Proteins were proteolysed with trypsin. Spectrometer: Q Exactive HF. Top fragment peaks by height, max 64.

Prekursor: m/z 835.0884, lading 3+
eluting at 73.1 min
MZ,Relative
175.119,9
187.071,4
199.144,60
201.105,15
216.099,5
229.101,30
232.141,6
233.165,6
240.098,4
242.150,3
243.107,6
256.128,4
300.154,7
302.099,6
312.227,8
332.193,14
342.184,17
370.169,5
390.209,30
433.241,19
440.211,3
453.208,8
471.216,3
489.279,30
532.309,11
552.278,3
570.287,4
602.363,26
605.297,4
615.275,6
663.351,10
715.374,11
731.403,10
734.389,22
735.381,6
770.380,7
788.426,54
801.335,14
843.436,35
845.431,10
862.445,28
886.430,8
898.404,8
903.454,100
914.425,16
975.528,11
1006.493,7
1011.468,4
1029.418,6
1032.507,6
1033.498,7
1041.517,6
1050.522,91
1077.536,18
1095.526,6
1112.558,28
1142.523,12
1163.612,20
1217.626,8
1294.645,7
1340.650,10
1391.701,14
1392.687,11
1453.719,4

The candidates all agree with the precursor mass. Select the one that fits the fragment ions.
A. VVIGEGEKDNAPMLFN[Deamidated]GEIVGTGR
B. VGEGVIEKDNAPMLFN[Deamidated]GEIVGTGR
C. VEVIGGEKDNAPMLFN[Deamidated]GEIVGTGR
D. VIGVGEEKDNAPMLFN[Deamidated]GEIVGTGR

Option A, VVIGEGEKDNAPMLFN[Deamidated]GEIVGTGR. Matched b and y ions per candidate: 18 for A, 16 for B, 16 for C and 16 for D.

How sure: secure
Annotated peaks:
m/z 175.119: y1 +R
m/z 232.141: y2 +G
m/z 390.209: y4 +GT
m/z 489.279: y5 +V
m/z 602.363: y6 +I
m/z 731.403: y7 +E
m/z 788.426: y8 +G
m/z 903.454: y9 +N[Deamidated]
m/z 1050.522: y10 +F
m/z 1163.612: y11 +L
m/z 1294.645: y12 +M
m/z 1391.701: y13 +P
m/z 199.144: b2 +VV
m/z 312.227: b3 +I
m/z 1041.517: b10
m/z 1112.558: b11 +A
m/z 1340.650: b13 +PM
m/z 1453.719: b14 +L
m/z 886.430: y9-NH3
m/z 1032.507: y10-H2O
m/z 1033.498: y10-NH3
m/z 1095.526: b11-NH3
m/z 1077.536: b21-NH3 2+
m/z 187.071: int. GE
m/z 201.105: int. PM-CO
m/z 216.099: int. GTG
m/z 229.101: int. PM
m/z 300.154: int. IGE
m/z 302.099: int. N[Deamidated]GE
m/z 342.184: int. PML